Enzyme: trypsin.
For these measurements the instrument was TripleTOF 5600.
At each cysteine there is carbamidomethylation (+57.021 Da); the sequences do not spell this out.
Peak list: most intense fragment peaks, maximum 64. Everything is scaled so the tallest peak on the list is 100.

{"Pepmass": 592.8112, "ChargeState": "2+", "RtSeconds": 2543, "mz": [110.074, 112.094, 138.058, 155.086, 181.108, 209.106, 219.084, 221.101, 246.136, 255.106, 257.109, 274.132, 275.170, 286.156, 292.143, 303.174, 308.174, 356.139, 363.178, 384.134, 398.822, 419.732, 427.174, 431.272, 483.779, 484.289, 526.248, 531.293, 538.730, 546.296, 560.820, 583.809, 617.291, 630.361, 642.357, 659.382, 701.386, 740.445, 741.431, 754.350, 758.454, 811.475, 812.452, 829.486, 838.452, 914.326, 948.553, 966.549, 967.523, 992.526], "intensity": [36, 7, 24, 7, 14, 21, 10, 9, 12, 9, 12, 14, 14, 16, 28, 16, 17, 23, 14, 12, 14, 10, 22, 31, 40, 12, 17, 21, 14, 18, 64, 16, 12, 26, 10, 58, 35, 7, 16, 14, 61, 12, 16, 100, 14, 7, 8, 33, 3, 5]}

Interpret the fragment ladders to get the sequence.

The uncharged mass of the precursor at m/z 592.8112 (2+) is 1183.608 Da.

Series: y; read from: C-terminus; start: water plus a proton (19.018):
y2 275.170: +256.152 = a mass that would fit K + Q
y3 431.272: +156.102 = R
y4 546.296: +115.024 = D
y5 659.382: +113.086 = L/I
y6 758.454: +99.072 = V
y7 829.486: +71.032 = A
y8 966.549: +137.063 = H
Going from the last y ion to the whole peptide (MH+): 218.07 = a mass that would fit A + M(+15.99), or M + S

For the b series, read from the N-terminus and start from a proton (1.007):
b2 219.084: +218.077 = a mass that would fit A + M(+15.99), or M + S
b3 356.139: +137.055 = H
b4 427.174: +71.035 = A
b5 526.248: +99.074 = V
b7 754.350: +228.102 = a mass that would fit D + L/I, or E + V, or M + P, or N + N
Last b -> MH+ - H2O (whole peptide): 412.25 = a gap, not read here

Putting the steps together: <gap 218.077>HAVLDR<gap 256.152>. This is not a full sequence. Each L may be isoleucine.

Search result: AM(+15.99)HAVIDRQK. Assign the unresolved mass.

218.077: AM(+15.99), 218.073 by calculation
256.152: QK, 256.154 by calculation
Whole peptide: calculated 1183.613 Da, measured 1183.608.

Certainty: 99%
Fragment ions:
- y2, 275.170
- y3, 431.272
- y4, 546.296
- y5, 659.382
- y6, 758.454
- y7, 829.486
- y8, 966.549
- y8 2+, 483.779
- b2, 219.084
- b3, 356.139
- b4, 427.174
- b5, 526.248
- b7, 754.350
- y5-NH3, 642.357
- y6-H2O, 740.445
- y6-NH3, 741.431
- y7-H2O, 811.475
- y7-NH3, 812.452
- y8-H2O, 948.553
- b4-CH4SO, 363.178
- precursor-H2O 2+, 583.809
- internal HAV, 308.174
- internal VIDR, 484.289
- immonium H, 110.074